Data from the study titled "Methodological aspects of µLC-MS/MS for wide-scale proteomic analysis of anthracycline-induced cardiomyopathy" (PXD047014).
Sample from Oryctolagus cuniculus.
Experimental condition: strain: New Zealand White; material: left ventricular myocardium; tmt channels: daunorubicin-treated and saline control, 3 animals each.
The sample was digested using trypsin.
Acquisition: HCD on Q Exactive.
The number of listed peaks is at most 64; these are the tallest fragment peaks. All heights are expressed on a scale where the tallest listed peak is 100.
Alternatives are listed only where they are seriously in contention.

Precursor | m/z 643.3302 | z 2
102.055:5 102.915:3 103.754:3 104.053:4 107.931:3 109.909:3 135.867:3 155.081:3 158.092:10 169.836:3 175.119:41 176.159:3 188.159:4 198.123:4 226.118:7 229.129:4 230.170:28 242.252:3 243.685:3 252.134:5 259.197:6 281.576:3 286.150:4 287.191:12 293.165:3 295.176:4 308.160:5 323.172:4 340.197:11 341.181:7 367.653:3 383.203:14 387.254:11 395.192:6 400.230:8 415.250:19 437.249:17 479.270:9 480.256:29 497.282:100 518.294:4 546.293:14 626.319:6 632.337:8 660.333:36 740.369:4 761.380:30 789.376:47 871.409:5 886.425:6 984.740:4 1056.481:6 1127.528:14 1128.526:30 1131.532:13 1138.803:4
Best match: [TMT6plex]-GQMNEPPGAR
Estimated confidence: 99%
Modified residues: a TMT 6/10/11-plex tag on the N-terminus
Molecular formula: C50[13C]4H89N16[15N]O17S
Theoretical neutral mass: 1284.6448 Da
Error: +0.8 ppm
Explained intensity: 74%
Cleavage: one end was not made by the enzyme
Residues whose order the peaks leave open: P7-A9
Identified fragments: [(497.282, "y(5)"), (789.376, "b(5)"), (175.119, "y(1)"), (660.333, "b(4)"), (761.380, "a(5)"), (480.256, "y(5)-NH3"), (230.170, "whole tag"), (415.250, "b(2)"), (546.293, "b(3)"), (383.203, "y(4)-NH3"), (287.191, "b(1)"), (387.254, "a(2)"), (158.092, "y(1)-NH3"), (400.230, "y(4)"), (632.337, "a(4)"), (226.118, "internal PGA"), (626.319, "y(6)"), (886.425, "b(6)"), (259.197, "a(1)"), (252.134, "internal PPG"), (871.409, "y(8)"), (102.055, "immonium E"), (286.150, "y(3)-NH3"), (518.294, "a(3)"), (323.172, "internal PPGA"), (740.369, "y(7)"), (104.053, "immonium M"), (229.129, "y(2)-NH3"), (155.081, "internal PG")]